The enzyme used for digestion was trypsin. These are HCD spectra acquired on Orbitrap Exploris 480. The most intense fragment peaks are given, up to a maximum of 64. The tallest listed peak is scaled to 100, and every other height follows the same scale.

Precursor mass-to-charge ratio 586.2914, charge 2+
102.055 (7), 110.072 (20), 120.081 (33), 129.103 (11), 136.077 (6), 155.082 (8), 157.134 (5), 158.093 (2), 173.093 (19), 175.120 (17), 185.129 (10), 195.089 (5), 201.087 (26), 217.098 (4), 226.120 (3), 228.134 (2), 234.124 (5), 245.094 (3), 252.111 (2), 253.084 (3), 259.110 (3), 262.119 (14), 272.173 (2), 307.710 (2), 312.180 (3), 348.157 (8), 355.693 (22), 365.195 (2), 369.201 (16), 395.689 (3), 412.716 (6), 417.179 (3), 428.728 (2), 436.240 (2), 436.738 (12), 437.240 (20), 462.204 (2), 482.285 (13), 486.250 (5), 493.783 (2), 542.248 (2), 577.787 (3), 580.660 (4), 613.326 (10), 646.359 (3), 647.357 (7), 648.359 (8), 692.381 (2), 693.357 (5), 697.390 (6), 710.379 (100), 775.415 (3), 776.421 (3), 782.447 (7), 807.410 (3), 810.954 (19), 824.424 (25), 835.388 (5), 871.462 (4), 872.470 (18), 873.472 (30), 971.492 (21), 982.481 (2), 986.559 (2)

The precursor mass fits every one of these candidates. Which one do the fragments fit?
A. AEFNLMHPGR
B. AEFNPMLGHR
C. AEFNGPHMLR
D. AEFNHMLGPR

B, sequence AEFNPMLGHR.

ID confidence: 0.99
Fragment matches: {"710.379": "y6+", "120.081": "imm. F", "201.087": "b2+", "824.424": "y7+", "355.693": "y6++", "971.492": "y8+", "110.072": "imm. H", "173.093": "a2+", "175.120": "y1+", "369.201": "y3+", "262.119": "int. FN", "482.285": "y4+", "613.326": "y5+", "348.157": "b3+", "102.055": "imm. E", "412.716": "y7++", "486.250": "y8++", "234.124": "int. FN-CO", "195.089": "int. GH", "693.357": "y6-NH3+", "312.180": "y2+", "462.204": "b4+", "158.093": "y1-NH3+"}